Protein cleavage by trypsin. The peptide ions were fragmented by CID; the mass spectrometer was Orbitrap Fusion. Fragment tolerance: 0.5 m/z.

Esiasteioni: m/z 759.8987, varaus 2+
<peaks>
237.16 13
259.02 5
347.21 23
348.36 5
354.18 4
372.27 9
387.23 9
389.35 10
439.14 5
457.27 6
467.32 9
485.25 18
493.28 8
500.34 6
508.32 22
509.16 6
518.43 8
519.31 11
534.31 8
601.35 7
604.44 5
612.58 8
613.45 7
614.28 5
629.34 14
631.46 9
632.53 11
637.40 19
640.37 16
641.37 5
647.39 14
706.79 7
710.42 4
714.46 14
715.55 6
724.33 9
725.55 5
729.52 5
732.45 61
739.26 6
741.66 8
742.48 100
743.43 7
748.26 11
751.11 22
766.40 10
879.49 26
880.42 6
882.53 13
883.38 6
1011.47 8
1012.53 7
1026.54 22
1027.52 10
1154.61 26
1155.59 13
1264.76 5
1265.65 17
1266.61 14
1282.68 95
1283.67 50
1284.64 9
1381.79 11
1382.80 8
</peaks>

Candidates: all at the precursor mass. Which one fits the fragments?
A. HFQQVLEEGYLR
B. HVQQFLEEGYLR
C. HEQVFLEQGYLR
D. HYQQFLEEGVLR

HVQQFLEEGYLR, choice B.

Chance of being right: 0.99
Assigned peaks: 237.16 (b2) | 347.21 (b3-H2O) | 493.28 (b4) | 508.32 (y4) | 509.16 (y4 isotope) | 637.40 (y5) | 640.37 (b5) | 641.37 (b5 isotope) | 751.11 (precursor-H2O++) | 766.40 (y6) | 879.49 (y7) | 880.42 (y7 isotope) | 882.53 (b7) | 883.38 (b7 isotope) | 1011.47 (b8) | 1026.54 (y8) | 1027.52 (y8 isotope) | 1154.61 (y9) | 1155.59 (y9 isotope) | 1264.76 (y10-H2O) | 1265.65 (y10-NH3) | 1266.61 (y10-NH3 isotope) | 1282.68 (y10) | 1283.67 (y10 isotope) | 1381.79 (y11) | 1382.80 (y11 isotope)